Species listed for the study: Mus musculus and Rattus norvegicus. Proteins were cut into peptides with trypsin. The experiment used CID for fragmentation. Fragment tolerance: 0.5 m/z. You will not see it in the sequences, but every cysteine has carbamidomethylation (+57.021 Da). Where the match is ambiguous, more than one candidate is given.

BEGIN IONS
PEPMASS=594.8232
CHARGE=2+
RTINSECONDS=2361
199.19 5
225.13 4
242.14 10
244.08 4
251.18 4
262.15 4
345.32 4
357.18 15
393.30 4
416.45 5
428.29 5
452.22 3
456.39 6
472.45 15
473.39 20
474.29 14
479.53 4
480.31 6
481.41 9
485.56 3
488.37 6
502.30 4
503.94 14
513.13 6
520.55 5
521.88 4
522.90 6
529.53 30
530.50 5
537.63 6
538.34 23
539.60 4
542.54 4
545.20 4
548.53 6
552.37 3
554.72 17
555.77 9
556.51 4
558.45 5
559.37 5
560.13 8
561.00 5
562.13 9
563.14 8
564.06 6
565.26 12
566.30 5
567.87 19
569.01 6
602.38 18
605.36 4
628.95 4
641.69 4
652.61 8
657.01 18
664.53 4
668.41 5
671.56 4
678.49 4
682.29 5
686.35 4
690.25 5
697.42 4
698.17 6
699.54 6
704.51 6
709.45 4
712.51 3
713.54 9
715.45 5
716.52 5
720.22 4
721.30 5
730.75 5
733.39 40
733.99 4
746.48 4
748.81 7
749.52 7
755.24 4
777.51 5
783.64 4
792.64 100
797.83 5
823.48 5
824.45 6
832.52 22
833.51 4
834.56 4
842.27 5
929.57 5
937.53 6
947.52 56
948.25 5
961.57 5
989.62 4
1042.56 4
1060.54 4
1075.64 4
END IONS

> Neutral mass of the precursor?
M = (m/z − 1.00728) × 2 = 1187.632 Da.

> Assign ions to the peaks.
* 416.45 = y3
* 473.39 = y4
* 602.38 = y5
* 733.39 = y6
* 832.52 = y7
* 947.52 = y8
* 1075.64 = y9
* 538.34 = y9++
* 242.14 = b2
* 357.18 = b3
* 1042.56 = b9
* 715.45 = y6-H2O
* 929.57 = y8-H2O
* 529.53 = y9-H2O++
* 225.13 = b2-NH3
* 428.29 = a4
* 833.51 = y7 13C

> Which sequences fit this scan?
IQDVMEGLRK 99%

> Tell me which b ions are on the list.
b2, b3 and b9.

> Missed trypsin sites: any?
1; cleavage was missed after R9.